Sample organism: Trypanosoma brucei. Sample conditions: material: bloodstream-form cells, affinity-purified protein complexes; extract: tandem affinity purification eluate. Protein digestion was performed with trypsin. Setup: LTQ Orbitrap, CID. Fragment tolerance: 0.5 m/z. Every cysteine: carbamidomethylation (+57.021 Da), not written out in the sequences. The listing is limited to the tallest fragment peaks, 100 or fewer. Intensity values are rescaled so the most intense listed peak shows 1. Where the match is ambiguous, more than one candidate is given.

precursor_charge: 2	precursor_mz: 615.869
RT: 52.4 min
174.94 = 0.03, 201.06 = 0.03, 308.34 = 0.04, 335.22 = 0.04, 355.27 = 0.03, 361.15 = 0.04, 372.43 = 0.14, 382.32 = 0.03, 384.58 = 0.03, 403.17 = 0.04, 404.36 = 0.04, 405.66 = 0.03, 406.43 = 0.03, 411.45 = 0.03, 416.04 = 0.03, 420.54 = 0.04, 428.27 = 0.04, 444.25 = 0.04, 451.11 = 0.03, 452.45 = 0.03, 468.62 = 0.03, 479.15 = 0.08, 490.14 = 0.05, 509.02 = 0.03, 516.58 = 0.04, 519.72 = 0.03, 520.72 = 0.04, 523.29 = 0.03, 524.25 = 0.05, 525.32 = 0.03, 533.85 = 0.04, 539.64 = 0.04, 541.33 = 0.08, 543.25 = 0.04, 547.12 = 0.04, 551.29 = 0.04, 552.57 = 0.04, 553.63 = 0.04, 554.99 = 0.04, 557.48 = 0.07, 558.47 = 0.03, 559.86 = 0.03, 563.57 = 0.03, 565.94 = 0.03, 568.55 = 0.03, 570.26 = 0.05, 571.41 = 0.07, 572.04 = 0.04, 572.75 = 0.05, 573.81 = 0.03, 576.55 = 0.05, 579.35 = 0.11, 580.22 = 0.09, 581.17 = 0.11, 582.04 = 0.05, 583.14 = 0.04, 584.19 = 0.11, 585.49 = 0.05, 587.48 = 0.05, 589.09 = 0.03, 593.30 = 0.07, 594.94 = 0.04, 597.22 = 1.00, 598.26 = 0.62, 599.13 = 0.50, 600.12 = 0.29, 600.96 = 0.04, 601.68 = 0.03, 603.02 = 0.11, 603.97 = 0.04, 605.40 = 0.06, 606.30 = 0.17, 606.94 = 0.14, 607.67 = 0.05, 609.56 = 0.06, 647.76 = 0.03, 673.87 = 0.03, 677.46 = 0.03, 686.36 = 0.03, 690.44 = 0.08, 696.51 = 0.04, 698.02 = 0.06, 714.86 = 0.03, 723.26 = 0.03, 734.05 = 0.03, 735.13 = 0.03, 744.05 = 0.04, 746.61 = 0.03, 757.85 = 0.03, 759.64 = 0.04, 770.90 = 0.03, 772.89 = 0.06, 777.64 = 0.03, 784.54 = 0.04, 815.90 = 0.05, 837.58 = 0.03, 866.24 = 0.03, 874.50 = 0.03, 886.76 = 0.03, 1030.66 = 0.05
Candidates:
* SLNLLSLETLK (confidence 0.90)
Formula: C55H99N13O18
Explained intensity: 8%
Bond coverage: 5 of 10
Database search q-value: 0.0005
Protein: Uncharacterized protein (Tb07.13M20.330, Q57YB4)
Protein positions: 588-598
Organism: Trypanosoma brucei
Neutral mass: 1229.723 Da
Peak labels: 361.15 y3 +TLK | 490.14 y4 +E | 690.44 y6 +SL | 1030.66 y9 +NLL | 201.06 b2 +SL | 428.27 b4 +NL | 541.33 b5 +L | 523.29 b5-H2O | 606.94 precursor-H2O++